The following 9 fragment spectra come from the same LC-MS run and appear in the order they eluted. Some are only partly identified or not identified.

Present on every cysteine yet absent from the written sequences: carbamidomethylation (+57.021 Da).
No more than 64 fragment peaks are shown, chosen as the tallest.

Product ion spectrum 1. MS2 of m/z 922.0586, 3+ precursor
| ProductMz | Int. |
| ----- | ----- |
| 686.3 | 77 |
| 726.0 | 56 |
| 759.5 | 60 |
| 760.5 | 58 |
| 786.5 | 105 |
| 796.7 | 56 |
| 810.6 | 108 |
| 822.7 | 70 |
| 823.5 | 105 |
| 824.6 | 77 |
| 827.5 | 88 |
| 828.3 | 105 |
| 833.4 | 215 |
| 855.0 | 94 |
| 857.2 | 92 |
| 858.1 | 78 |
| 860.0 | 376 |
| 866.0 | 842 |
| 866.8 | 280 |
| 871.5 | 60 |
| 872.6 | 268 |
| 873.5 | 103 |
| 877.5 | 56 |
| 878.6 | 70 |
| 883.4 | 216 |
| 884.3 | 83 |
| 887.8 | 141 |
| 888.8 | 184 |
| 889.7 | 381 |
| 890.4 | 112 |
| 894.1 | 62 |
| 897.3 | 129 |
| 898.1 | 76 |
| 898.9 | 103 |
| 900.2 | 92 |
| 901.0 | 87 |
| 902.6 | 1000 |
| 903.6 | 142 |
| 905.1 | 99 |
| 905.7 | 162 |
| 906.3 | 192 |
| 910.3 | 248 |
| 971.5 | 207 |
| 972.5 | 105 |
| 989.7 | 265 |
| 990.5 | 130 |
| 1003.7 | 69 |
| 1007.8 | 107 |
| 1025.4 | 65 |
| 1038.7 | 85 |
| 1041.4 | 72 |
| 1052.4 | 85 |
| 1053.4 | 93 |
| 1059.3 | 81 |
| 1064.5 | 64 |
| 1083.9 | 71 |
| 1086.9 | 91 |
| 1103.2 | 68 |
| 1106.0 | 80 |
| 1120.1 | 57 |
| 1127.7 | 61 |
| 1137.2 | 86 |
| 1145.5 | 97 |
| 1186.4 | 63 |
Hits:
* APHS(+79.97)PESPGHSDNPQSSPDSLEASPR as its M+1 isotope [long shot, 15%]
* APHSPES(+79.97)PGHSDNPQSSPDSLEASPR as its M+1 isotope [long shot, 15%]
Positional isomers that this scan does not fully resolve.
Fragment assignments under the best match:
| m/z | ion |
|---|---|
| 759.5 | y7 |
| 971.5 | y9 |
| 1145.5 | y11 |
| 989.7 | y19++ |
| 866.0 | y24+++ |
| 883.4 | b8 |
| 1103.2 | b21++ |
| 884.3 | b8 iso1 |
| 972.5 | y9 iso1 |

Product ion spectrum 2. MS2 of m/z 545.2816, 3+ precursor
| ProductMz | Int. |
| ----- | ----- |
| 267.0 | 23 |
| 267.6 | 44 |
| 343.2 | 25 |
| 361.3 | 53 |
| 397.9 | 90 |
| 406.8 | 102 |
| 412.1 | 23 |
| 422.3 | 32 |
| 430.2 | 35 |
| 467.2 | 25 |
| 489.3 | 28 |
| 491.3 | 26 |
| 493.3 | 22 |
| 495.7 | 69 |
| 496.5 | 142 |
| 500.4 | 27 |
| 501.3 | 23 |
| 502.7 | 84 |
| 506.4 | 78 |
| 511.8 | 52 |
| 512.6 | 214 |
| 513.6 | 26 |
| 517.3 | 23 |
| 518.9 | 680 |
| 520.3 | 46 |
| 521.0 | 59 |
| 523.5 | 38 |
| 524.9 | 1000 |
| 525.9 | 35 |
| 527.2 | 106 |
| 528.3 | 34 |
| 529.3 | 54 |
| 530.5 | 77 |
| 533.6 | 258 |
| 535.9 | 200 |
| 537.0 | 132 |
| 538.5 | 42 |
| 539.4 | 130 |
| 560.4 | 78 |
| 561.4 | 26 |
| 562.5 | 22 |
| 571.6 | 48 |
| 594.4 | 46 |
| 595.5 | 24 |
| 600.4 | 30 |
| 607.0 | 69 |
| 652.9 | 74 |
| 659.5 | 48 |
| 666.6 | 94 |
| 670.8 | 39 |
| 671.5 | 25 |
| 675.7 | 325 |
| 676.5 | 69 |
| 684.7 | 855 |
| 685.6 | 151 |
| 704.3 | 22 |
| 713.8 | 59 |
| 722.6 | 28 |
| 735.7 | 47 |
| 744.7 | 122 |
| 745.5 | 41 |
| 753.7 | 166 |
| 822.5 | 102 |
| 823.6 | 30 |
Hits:
* (+27.99)-THPETLDKFDKFK [very likely, 90%]
Precursor error: +5.0 ppm | Stretches of unproven order: H2-E4, L6-D7, K8-D10, K11-F12
Fragment assignments:
| m/z | ion |
|---|---|
| 422.3 | y3 |
| 406.8 | y6++ |
| 502.7 | y12+++ |
| 493.3 | b4 |
| 594.4 | b5 |
| 822.5 | b7 |
| 744.7 | b12++ |
| 397.9 | y6-H2O++ |
| 675.7 | y11-H2O++ |
| 684.7 | y11++ or y5 |
| 539.4 | p-H2O+++ |
| 823.6 | b7 iso1 |

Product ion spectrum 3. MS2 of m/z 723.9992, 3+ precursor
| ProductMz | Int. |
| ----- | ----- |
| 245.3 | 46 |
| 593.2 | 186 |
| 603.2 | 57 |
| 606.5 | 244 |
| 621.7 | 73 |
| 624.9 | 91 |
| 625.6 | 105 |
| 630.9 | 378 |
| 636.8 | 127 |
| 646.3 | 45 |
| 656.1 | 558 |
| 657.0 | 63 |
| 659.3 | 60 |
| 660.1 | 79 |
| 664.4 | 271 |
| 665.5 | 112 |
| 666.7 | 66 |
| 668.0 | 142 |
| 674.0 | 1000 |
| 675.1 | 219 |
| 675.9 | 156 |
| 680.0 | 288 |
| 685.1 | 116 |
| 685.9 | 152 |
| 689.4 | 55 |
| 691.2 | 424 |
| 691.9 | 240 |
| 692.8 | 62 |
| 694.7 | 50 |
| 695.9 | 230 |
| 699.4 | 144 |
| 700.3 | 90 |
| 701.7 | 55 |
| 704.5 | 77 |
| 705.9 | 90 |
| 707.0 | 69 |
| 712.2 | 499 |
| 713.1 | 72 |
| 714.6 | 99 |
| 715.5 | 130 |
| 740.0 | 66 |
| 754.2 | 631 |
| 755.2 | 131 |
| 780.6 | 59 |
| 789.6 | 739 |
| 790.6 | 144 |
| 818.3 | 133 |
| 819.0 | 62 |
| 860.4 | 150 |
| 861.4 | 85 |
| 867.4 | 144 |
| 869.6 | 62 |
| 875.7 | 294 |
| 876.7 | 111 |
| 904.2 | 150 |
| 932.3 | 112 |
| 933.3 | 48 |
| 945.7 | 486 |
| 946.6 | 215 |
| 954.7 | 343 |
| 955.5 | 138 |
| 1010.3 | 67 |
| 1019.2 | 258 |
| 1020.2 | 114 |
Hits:
* LGS(+79.97)PARHSPLDVPVAGDGTED [likely, 65%]
* LGSPARHS(+79.97)PLDVPVAGDGTED [long shot, 35%]
Positional isomers that this scan does not fully resolve.
Fragment assignments under the best match:
| m/z | ion |
|---|---|
| 593.2 | y6 |
| 664.4 | y7 |
| 860.4 | y9 |
| 606.5 | b11++ |
| 656.1 | b12++ |
| 704.5 | b13++ |
| 754.2 | b14++ |
| 789.6 | b15++ |
| 818.3 | b16++ |
| 875.7 | b17++ |
| 904.2 | b18++ |
| 954.7 | b19++ |
| 1019.2 | b20++ |
| 680.0 | b20+++ |
| 245.3 | y2-H2O |
| 646.3 | y7-H2O |
| 780.6 | b15-H2O++ |
| 945.7 | b19-H2O++ |
| 691.2 | p-H3PO4+++ |
| 665.5 | y7 iso1 |
| 861.4 | y9 iso1 |

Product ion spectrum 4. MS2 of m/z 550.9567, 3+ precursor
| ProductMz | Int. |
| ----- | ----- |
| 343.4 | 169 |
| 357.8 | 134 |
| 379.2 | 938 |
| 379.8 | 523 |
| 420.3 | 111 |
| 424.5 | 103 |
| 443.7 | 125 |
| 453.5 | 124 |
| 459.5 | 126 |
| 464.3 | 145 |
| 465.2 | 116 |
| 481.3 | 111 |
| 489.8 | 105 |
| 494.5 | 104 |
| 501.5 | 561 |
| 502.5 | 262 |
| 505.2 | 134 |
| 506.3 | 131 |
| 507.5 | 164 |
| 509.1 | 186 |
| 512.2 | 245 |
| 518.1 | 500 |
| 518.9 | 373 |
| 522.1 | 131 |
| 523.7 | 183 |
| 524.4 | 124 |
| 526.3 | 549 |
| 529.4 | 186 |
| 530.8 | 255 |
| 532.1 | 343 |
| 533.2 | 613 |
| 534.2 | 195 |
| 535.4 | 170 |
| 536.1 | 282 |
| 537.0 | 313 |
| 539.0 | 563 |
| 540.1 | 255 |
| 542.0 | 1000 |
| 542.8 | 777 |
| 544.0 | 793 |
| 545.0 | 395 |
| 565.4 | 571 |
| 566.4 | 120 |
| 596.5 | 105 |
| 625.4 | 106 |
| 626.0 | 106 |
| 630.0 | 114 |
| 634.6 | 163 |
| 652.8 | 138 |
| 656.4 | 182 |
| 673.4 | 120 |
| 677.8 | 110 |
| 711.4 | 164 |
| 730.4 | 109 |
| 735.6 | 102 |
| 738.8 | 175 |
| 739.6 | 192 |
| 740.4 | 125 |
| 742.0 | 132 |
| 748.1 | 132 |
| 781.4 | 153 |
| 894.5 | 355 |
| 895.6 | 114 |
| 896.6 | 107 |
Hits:
* (+27.99)-RLSRTDLTDYLNR [long shot, 30%]
* RLS(+27.99)RTDLTDYLNR [long shot, 10%]
Positional isomers that this scan does not fully resolve.
Fragment assignments under the best match:
| m/z | ion |
|---|---|
| 565.4 | y4 |
| 781.4 | y6 |
| 894.5 | y7 |
| 505.2 | y8++ |
| 379.2 | b6++ |
| 544.0 | b9++ |
| 738.8 | b12++ |
| 566.4 | y4 iso1 |
| 895.6 | y7 iso1 |

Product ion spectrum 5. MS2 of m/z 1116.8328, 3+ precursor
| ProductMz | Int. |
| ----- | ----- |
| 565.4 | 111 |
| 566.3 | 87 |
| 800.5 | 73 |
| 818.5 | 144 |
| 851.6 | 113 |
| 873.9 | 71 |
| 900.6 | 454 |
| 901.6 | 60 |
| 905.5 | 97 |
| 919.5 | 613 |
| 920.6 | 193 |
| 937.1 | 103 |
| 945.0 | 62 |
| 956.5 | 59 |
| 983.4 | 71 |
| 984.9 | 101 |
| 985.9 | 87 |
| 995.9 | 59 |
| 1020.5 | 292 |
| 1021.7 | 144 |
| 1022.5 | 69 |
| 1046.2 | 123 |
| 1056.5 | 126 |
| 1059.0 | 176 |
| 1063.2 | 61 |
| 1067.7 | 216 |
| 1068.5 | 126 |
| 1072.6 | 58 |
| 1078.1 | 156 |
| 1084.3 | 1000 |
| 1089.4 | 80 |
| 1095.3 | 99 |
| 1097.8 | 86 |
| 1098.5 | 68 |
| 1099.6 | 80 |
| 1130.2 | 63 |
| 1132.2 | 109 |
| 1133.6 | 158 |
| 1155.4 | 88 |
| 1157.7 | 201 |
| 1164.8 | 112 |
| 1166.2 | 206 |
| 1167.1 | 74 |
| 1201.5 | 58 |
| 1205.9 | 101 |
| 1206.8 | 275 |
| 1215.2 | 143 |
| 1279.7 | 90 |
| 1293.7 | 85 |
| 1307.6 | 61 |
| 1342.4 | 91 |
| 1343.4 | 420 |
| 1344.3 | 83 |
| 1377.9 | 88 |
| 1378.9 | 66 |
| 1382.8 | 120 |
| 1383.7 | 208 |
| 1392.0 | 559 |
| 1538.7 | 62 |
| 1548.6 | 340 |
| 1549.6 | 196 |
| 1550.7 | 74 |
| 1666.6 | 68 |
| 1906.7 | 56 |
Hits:
* FSM(+15.99)AIPSHEDSGSGEPTGS(+79.97)PFLTPEQPPVPR as its M+1 isotope [likely, 80%]
Fragment assignments:
| m/z | ion |
|---|---|
| 565.4 | y5 |
| 919.5 | y8 |
| 1020.5 | y9 |
| 1133.6 | y10 |
| 1377.9 | y12 |
| 900.6 | y16++ |
| 1067.7 | y30+++ |
| 1548.6 | b15 |
| 873.9 | b17++ |
| 1164.8 | b22++ |
| 1215.2 | b23++ |
| 1056.5 | y20-H2O++ |
| 1157.7 | y22-H2O++ |
| 937.1 | b19-H3PO4++ |
| 1059.0 | b21-H3PO4++ |
| 1155.4 | b22-H2O++ |
| 1166.2 | b23-H3PO4++ |
| 1205.9 | b23-H2O++ |
| 1343.4 | y25++ or b26-H3PO4++ |
| 1392.0 | b26++ or y26++ |
| 1084.3 | p-H3PO4+++ |
| 920.6 | y8 iso1 |
| 1021.7 | y9 iso1 |
| 1378.9 | y12 iso1 |
| 1549.6 | b15 iso1 |

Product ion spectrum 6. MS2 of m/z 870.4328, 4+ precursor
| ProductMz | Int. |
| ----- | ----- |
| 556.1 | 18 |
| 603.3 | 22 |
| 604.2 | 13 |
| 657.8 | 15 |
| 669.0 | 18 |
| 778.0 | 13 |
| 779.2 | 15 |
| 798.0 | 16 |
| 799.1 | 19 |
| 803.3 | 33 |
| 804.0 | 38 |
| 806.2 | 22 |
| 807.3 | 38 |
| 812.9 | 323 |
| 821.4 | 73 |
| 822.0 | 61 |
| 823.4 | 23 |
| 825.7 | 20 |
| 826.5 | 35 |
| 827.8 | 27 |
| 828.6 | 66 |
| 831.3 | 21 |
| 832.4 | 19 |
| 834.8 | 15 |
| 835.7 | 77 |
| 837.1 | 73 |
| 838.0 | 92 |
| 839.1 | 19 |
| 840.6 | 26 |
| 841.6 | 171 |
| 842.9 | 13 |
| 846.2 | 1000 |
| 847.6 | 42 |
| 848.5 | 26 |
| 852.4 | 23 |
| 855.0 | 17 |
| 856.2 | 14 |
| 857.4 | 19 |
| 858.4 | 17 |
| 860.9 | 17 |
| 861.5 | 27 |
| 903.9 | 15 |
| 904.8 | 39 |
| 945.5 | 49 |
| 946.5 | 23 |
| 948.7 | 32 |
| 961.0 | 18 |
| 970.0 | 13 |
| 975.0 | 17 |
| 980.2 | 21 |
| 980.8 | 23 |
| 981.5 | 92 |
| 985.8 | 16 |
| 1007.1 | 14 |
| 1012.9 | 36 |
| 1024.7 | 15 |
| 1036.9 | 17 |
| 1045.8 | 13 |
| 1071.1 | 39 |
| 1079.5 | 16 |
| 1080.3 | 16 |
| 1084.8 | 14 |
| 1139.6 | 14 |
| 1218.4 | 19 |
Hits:
* VASLS(+79.97)PART(+79.97)PPASLYHGYLPENGVLRPEPTK as its M+1 isotope [long shot, 30%]
* VAS(+79.97)LS(+79.97)PARTPPASLYHGYLPENGVLRPEPTK as its M+1 isotope [long shot, 15%]
* VAS(+79.97)LSPART(+79.97)PPASLYHGYLPENGVLRPEPTK as its M+1 isotope [long shot, 10%]
* VASLS(+79.97)PARTPPAS(+79.97)LYHGYLPENGVLRPEPTK as its M+1 isotope [long shot, 5%]
Positional isomers that this scan does not fully resolve.
Fragment assignments under the best match:
| m/z | ion |
|---|---|
| 840.6 | y7 |
| 835.7 | y15++ |
| 945.5 | b9-H3PO4 |
| 1071.1 | b20-H3PO4++ |
| 846.2 | p-H3PO4++++ |
| 946.5 | b9-H3PO4 iso1 |

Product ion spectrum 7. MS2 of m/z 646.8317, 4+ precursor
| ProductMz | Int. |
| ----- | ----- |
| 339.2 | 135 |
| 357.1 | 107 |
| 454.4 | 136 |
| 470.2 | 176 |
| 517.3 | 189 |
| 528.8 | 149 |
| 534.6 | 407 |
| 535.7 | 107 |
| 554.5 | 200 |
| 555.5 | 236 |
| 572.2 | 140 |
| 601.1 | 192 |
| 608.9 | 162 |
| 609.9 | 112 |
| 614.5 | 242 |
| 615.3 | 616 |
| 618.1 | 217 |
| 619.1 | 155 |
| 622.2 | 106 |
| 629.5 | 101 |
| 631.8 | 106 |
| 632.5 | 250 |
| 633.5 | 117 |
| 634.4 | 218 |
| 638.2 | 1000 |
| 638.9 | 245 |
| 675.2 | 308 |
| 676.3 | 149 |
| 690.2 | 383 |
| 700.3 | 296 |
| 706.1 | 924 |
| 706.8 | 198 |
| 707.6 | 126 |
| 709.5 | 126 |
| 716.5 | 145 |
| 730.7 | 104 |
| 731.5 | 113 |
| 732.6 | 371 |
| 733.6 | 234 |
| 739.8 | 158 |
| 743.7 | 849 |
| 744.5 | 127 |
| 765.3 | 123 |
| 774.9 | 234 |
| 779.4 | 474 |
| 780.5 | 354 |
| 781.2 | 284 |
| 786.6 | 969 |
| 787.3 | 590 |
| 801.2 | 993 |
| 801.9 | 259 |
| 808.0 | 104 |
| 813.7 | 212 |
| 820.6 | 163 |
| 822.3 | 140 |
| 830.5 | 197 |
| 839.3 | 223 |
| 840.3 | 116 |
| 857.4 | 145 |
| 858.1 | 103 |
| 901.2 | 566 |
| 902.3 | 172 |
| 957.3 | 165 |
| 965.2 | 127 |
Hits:
* (+27.99)-AKELWQSIHNLEAEKFDLQEK [likely, 80%]
Fragment assignments:
| m/z | ion |
|---|---|
| 517.3 | y4 |
| 632.5 | y5 |
| 779.4 | y6 |
| 732.6 | y12++ |
| 801.2 | y13++ |
| 534.6 | y13+++ |
| 857.4 | y14++ |
| 901.2 | y15++ |
| 965.2 | y16++ |
| 706.1 | y17+++ |
| 743.7 | y18+++ |
| 786.6 | y19+++ |
| 357.1 | b3 |
| 470.2 | b4 |
| 774.9 | b13++ |
| 839.3 | b14++ |
| 690.2 | b17+++ |
| 339.2 | b3-H2O |
| 675.2 | y11++ or b11++ |
| 633.5 | y5 iso1 |

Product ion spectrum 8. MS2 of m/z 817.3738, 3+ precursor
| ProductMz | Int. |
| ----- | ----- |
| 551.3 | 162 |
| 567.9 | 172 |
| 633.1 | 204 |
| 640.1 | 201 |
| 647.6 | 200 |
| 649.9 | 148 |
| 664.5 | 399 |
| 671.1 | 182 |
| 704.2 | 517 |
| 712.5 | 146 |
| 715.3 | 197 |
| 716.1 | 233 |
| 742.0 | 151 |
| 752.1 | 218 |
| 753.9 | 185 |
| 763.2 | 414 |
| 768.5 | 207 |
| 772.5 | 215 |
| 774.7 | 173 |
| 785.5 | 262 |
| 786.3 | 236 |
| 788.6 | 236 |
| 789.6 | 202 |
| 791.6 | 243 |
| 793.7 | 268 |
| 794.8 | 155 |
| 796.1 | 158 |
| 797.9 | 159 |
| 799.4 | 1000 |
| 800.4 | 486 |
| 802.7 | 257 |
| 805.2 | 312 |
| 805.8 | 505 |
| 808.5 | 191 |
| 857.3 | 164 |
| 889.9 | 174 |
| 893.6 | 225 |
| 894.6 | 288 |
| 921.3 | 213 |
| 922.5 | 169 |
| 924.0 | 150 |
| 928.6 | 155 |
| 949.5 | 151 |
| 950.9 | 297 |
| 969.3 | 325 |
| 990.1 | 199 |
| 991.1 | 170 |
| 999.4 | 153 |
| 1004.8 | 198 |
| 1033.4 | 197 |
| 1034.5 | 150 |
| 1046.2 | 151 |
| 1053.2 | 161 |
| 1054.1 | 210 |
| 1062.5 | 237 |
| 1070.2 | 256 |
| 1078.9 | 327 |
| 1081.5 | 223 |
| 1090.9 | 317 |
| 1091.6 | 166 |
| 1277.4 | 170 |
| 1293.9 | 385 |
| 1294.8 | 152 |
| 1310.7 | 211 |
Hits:
* (+27.99)-IEGGSSNVFSM(+15.99)FEQTQIQEFK [long shot, 30%]
Fragment assignments:
| m/z | ion |
|---|---|
| 551.3 | y4 |
| 664.5 | y5 |
| 990.1 | y16++ |
| 1090.9 | y19++ |
| 772.5 | b8 |
| 715.3 | b13++ |
| 1078.9 | b19++ |

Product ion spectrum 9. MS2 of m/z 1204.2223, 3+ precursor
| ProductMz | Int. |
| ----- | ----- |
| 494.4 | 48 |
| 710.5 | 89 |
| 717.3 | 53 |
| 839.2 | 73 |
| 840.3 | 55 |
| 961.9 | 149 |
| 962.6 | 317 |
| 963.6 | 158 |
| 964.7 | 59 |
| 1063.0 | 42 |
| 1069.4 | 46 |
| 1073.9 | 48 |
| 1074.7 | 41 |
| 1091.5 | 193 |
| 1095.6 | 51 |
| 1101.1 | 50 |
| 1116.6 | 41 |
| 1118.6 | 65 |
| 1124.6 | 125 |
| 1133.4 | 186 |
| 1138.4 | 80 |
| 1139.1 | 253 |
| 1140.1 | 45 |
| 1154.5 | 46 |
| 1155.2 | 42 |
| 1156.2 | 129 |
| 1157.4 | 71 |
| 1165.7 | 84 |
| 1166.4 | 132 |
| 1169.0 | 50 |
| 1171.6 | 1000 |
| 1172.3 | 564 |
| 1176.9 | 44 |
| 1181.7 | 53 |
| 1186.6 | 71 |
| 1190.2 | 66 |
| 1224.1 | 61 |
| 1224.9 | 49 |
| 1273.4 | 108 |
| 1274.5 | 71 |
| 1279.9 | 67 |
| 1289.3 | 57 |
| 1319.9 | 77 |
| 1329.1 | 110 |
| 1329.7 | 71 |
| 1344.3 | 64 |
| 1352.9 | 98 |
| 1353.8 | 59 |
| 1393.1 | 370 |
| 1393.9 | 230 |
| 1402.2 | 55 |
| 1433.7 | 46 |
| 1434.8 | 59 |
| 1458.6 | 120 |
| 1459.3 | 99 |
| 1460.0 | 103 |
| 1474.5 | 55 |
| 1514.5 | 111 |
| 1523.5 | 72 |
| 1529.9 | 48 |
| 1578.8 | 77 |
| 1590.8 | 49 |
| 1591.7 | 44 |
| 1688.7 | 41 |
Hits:
* AAS(+79.97)QQEIEQS(+79.97)IETLN(+0.98)MLMLDLEPASAAAPLHK [very likely, 85%]
Precursor error: +1.8 ppm | Stretches of unproven order: A1-E6, E8-S10, T13-L14, N15-L19, D20-L21, P23-A28, P29-K32
Fragment assignments:
| m/z | ion |
|---|---|
| 494.4 | y4 |
| 962.6 | y10 |
| 1091.5 | y11 |
| 1319.9 | y13 |
| 961.9 | y18++ |
| 1069.4 | y20++ |
| 1133.4 | y21++ |
| 1190.2 | y22++ |
| 1402.2 | y25++ |
| 1458.6 | y26++ |
| 1688.7 | b14 |
| 710.5 | b7-H3PO4 |
| 1590.8 | b14-H3PO4 |
| 1124.6 | y21-H2O++ or y30-H3PO4+++ |
| 1329.1 | y24-H2O++ or y24-NH3++ |
| 1171.6 | p-H3PO4+++ |
| 963.6 | y10 iso1 |
| 1591.7 | b14-H3PO4 iso1 |

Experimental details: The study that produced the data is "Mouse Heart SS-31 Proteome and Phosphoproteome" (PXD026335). The sample originates from Mus musculus. Recorded for this sample: material: heart; extract: phosphopeptide enrichment (Fe-IMAC); method: LTQ Orbitrap Velos, CID ion trap MS/MS. Proteolysis was carried out with trypsin. The experiment used CID for fragmentation. Low-resolution MS/MS; allow 0.5 m/z on fragment masses.